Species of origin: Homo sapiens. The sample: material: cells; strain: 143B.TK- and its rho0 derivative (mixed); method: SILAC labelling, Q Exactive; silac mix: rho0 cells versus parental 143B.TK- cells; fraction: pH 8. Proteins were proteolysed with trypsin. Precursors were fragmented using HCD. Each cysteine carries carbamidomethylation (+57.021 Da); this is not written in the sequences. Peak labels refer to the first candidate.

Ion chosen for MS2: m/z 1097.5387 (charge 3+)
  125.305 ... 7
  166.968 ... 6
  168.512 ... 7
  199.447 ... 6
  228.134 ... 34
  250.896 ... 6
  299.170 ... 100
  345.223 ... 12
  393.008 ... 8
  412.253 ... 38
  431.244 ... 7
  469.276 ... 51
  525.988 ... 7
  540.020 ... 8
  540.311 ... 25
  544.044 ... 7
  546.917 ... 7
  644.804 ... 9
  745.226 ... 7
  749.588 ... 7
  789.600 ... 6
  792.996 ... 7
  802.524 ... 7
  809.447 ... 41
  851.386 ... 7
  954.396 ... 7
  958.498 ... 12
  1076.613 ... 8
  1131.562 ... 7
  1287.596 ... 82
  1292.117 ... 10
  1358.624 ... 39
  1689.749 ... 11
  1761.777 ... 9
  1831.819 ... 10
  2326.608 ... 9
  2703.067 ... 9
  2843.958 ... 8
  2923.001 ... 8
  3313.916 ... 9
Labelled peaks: {"228.134": "b(2)", "299.170": "b(3)", "345.223": "y(3)", "412.253": "b(4)", "469.276": "b(5)", "540.311": "b(6)", "809.447": "b(9)-H2O", "958.498": "b(10)", "1287.596": "y(11)", "1358.624": "y(12)", "1689.749": "y(15)", "1831.819": "y(17)"}
Call: (carb)-ALALGASTVMMGSLLAATTEAPGEYFFSDGIR [90%]
Molecular formula: C145H228N36O47S2
Calculated mass: 3289.5999 Da
Precursor error: -1.7 ppm
Matched intensity: 68%
Bond coverage: 11 of 31
Protein's organism: Homo sapiens
Stretches of unproven order: A1-L2, S7-M10, M11-L15, T18-E20, P22-D29, G30-R32